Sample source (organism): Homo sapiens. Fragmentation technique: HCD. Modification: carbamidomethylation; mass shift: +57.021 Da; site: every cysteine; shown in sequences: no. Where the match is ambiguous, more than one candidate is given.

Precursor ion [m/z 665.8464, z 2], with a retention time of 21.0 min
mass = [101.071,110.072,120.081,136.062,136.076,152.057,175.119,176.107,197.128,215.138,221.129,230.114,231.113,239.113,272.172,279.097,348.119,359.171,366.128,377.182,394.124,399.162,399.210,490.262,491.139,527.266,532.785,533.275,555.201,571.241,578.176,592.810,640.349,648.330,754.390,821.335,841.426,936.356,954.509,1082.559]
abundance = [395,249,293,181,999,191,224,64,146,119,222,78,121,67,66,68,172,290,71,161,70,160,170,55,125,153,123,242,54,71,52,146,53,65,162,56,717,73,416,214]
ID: FTQLSNLQSHR
Match probability: 99%
Calculated mass: 1329.6789 Da
Species: Homo sapiens
Neutral mass: 1329.678 Da
Peak labels: immonium Q = 101.07; immonium H = 110.07; immonium F = 120.08; y1 = 175.12; a2 = 221.13; int TQ = 230.11; b2-18 = 231.11; b3-18 = 359.17; b3 = 377.18; y3 = 399.21; b4 = 490.26; y4 = 527.27; y9-18(2+) = 532.79; y9-17(2+) = 533.28; y5 = 640.35; y6 = 754.39; y7 = 841.43; y8 = 954.51; y9 = 1082.56